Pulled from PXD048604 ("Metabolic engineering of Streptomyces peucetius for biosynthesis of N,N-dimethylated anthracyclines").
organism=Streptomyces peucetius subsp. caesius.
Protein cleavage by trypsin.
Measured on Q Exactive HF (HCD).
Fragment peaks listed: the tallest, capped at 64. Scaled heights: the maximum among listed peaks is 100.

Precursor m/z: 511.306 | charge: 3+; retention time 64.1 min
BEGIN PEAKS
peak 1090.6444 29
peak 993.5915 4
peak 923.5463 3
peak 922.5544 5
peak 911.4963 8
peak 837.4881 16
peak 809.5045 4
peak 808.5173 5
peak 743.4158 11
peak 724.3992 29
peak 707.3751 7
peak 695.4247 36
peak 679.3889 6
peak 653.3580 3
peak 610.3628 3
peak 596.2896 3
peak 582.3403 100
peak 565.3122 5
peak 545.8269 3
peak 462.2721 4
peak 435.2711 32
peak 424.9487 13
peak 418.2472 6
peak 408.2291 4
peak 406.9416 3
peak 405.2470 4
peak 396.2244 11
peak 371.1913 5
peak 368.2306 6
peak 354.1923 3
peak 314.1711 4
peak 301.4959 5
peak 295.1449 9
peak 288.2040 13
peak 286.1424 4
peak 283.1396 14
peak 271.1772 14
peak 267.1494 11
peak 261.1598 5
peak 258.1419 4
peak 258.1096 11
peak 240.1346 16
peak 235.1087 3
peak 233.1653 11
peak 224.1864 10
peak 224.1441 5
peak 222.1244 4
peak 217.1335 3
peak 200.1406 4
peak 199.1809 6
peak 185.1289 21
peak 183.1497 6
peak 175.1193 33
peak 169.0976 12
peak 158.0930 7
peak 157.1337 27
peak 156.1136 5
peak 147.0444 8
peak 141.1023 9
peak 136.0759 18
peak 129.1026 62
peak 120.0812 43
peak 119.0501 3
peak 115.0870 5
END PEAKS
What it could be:
1) LAEKPANLLFFLR, near certain
Elemental formula: C74H118N18O17
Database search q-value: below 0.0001
Protein: proline dehydrogenase (OGH68_26090, A0ABY6IC61)
Neutral mass: 1530.896 Da
Residues whose order the peaks leave open: L1-A2
Peak identities: 175.1193 -> y1, 288.2040 -> y2, 435.2711 -> y3, 582.3403 -> y4, 695.4247 -> y5, 808.5173 -> y6, 922.5544 -> y7, 993.5915 -> y8, 1090.6444 -> y9, 545.8269 -> y9^2+, 185.1289 -> b2, 314.1711 -> b3, 610.3628 -> b6, 724.3992 -> b7, 837.4881 -> b8, 679.3889 -> b12^2+, 158.0930 -> y1-NH3, 271.1772 -> y2-NH3, 418.2472 -> y3-NH3, 565.3122 -> y4-NH3, 261.1598 -> b5-H2O^2+, 707.3751 -> b7-NH3, 354.1923 -> b7-NH3^2+, 157.1337 -> a2, 141.1023 -> int. PA-CO, 169.0976 -> int. PA, 267.1494 -> int. FF-CO, 283.1396 -> int. PAN, 295.1449 -> int. FF, 396.2244 -> int. PANL, 408.2291 -> int. LFF, 120.0812 -> F immonium